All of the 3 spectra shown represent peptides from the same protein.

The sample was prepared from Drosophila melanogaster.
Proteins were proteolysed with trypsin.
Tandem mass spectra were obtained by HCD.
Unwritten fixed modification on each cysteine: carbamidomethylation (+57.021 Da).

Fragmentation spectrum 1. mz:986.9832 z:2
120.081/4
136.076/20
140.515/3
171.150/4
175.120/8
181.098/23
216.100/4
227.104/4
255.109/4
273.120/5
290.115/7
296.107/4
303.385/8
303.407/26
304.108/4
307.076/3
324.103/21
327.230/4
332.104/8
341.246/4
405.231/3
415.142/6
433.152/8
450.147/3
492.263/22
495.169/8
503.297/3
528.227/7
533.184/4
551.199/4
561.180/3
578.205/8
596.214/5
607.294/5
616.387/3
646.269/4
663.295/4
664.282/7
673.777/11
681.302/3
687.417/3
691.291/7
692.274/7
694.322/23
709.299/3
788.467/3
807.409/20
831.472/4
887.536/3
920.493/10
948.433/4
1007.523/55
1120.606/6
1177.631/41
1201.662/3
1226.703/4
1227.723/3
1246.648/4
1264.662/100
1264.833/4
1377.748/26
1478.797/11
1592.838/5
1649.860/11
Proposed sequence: YCGNTISGISLLSDSVMR, 0.99
Annotation:
1264.662	y12
1007.523	y9
1177.631	y11
1377.748	y13
694.322	y6
492.263	y4
324.103	b2
136.076	immonium Y
807.409	y7
1478.797	y14
1649.860	y16
920.493	y8
495.169	b4
175.120	y1
332.104	int CGN
578.205	b5-H2O
433.152	int CGNT
691.291	b6-H2O
692.274	b6-NH3
1120.606	y10
596.214	b5
1592.838	y15
607.294	y5
273.120	int GNT
255.109	int GNT-H2O
216.100	int NT
1246.648	y12-H2O
948.433	b9-H2O
296.107	a2
681.302	a6
709.299	b6
405.231	y3

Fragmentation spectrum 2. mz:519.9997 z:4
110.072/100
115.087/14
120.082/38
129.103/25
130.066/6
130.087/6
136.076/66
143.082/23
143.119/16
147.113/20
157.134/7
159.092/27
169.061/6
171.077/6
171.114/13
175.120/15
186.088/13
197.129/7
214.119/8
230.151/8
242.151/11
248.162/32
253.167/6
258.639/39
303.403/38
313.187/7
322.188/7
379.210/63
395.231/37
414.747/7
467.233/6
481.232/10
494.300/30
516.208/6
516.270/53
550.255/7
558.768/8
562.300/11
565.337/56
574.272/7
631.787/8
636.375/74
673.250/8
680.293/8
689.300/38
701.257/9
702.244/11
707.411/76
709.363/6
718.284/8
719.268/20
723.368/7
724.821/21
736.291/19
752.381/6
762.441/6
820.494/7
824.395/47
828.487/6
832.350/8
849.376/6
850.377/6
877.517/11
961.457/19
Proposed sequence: LRYEFDHWDDAIHGFR, 0.99
Annotation:
110.072	immonium H
136.076	immonium Y
379.210	y3
516.270	y4
824.395	b6
258.639	y4^2
120.082	immonium F
689.300	b10^2
159.092	immonium W
724.821	b11^2
961.457	b7
175.120	y1
562.300	b4
481.232	b7^2
631.787	b9^2
680.293	b10-H2O^2
558.768	y9^2
322.188	y2
574.272	b8^2
550.255	y9-NH3^2
253.167	b2-NH3
709.363	b5

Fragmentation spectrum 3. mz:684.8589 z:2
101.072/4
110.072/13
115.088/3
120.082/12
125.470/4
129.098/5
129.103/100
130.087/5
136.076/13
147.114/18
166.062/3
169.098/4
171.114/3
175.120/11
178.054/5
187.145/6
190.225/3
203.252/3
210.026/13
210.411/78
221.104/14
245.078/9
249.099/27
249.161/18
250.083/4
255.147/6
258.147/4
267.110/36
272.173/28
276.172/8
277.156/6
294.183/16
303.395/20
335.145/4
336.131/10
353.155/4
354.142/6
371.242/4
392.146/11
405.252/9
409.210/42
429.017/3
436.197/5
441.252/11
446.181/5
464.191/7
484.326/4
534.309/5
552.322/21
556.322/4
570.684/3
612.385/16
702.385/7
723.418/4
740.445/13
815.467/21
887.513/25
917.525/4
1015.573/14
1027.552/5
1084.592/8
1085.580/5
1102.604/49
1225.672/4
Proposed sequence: EHSQFQGALVPR, 0.99
Annotation:
1102.604	y10
267.110	b2
272.173	y2
249.099	b2-H2O
887.513	y8
612.385	y6
1015.573	y9
110.072	immonium H
740.445	y7
120.082	immonium F
175.120	y1
336.131	b3-H2O
1084.592	y10-H2O
464.191	b4-H2O
354.142	b3
255.147	y2-NH3
1085.580	y10-NH3
723.418	y7-NH3
335.145	int HSQ-H2O
101.072	immonium Q
353.155	int HSQ
371.242	y3
484.326	y4

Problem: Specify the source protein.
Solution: IP06473p (Dmel\CG14130, Q9VTP1).

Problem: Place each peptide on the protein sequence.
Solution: LRYEFDHWDDAIHGFR (76-91), YCGNTISGISLLSDSVMR (142-159), EHSQFQGALVPR (232-243).

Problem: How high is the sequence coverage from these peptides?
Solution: Residues covered: 46; residues in the protein: 255; coverage: 18%.